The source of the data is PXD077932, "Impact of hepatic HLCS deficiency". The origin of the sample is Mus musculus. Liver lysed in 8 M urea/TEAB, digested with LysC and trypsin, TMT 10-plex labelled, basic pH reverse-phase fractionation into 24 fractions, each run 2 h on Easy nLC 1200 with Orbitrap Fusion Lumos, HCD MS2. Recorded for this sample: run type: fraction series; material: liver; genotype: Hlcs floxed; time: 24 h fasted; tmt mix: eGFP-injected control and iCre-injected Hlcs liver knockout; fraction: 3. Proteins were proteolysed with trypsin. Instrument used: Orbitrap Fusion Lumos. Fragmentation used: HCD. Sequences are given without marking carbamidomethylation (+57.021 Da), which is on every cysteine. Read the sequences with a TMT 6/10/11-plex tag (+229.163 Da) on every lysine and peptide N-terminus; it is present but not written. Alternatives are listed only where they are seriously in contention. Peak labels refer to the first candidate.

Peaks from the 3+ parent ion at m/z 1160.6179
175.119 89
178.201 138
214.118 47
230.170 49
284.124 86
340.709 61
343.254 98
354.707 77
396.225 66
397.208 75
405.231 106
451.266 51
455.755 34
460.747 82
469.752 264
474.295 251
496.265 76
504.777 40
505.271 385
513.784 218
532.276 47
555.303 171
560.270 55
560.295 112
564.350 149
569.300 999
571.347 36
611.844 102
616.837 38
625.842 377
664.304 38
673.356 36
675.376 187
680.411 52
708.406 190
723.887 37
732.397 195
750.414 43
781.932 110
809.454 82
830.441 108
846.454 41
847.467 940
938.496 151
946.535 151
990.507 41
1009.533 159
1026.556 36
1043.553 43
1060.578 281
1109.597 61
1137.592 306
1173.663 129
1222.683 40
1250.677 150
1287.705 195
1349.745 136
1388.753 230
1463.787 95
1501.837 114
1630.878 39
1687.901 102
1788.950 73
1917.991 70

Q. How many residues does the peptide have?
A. Peptide length = 29 residues.

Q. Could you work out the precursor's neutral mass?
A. It comes to 3478.832 Da, via (m/z − 1.00728) × 3.

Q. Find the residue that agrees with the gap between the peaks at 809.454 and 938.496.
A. Peak-to-peak difference 129.042; matches glutamate (E), residue mass 129.043.

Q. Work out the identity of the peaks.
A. 569.300 = b8++, 847.467 = y7+, 505.271 = b7++, 625.842 = b9++, 1137.592 = b8+, 1060.578 = y9+, 469.752 = b6++, 474.295 = b2+, 1388.753 = y12+, 732.397 = b11++, 1287.705 = y11+, 708.406 = b4+, 675.376 = b10++, 1009.533 = b7+, 946.535 = y8+, 938.496 = b6+, 1250.677 = b9+, 564.350 = y4+, 1349.745 = b10+, 1173.663 = y10+, 1501.837 = y13+, 560.295 = b8-H2O++, 781.932 = b12++, 830.441 = y7-NH3+, 405.231 = b5++, 1687.901 = y15+, 343.254 = b1+, 1463.787 = b11+, 175.119 = y1+, 284.124 = int. PGE, 460.747 = b6-H2O++, 809.454 = b5+, 354.707 = b4++, 496.265 = b7-H2O++, 397.208 = int. PGEL, 1788.950 = y16+, 1917.991 = y17+, 396.225 = b5-H2O++, 1109.597 = a8+, 560.270 = int. PGELY, 680.411 = a4+, 451.266 = y3+, 230.170 = whole tag, 214.118 = int. VN, 1043.553 = y9-NH3+, 750.414 = y6+, 846.454 = b13++, 1222.683 = a9+, 1630.878 = y14+, 616.837 = b9-H2O++, 664.304 = int. PHTEAQ, 723.887 = b11-NH3++, 673.356 = int. PGELYI, 571.347 = b3+

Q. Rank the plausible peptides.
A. IMPHTEAQIVNVETGELTNLNVPGELYIR, very high, 99%

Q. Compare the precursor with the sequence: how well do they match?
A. Referenced to the computed m/z of 1160.6184, the error is -0.4 ppm.

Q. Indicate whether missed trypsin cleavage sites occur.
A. No, none.

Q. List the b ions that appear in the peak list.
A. b1, b2, b3, b4, b5, b6, b7, b8, b9, b10, b11, b12 and b13.

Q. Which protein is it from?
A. Medium-chain acyl-CoA ligase ACSF2, mitochondrial (Acsf2, Q8VCW8), residues 436 to 464.